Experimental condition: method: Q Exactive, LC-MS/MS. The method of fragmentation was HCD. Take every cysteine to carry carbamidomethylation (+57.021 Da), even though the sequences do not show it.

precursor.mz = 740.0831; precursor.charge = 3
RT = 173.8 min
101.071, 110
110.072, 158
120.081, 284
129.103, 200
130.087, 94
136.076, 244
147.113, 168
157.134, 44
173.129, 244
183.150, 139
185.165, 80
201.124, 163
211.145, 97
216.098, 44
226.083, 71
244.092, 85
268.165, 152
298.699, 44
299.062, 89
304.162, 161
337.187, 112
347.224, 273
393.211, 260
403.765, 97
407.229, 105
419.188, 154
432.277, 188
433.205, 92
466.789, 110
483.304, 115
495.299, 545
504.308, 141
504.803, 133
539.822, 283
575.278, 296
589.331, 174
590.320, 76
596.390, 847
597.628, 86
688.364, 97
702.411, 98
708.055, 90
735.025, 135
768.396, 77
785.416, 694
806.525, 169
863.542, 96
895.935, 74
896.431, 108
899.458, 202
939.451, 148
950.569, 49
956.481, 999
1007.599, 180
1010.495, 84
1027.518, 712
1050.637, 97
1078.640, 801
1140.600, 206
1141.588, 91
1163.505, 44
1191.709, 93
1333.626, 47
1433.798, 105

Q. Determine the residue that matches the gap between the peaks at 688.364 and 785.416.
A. The gap equals 97.052 and corresponds to proline (P), which has a residue mass of 97.053.

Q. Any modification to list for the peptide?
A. No, nothing to report.

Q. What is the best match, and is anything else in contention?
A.
  RINVLPLGSGAIAGNPLGVDRE: 0.99

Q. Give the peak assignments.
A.
int LP-CO: 183.15
int LP: 211.15
int SGA: 216.10
int PLG: 268.17
b5++: 298.70
y2: 304.16
b6++: 347.22
y7++: 393.21
b7++: 403.77
y3: 419.19
b8++: 432.28
b9-H2O++: 466.79
b4: 483.30
b10-H2O++: 495.30
b10++: 504.31
b11++: 539.82
y5: 575.28
b5: 596.39
y6: 688.36
y7-NH3: 768.40
y7: 785.42
b7: 806.53
b8: 863.54
y8: 899.46
y9-NH3: 939.45
y9: 956.48
b10: 1007.60
y10-NH3: 1010.50
y10: 1027.52
a11: 1050.64
b11: 1078.64
y11: 1140.60

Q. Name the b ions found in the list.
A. b4, b5, b6, b7, b8, b10 and b11.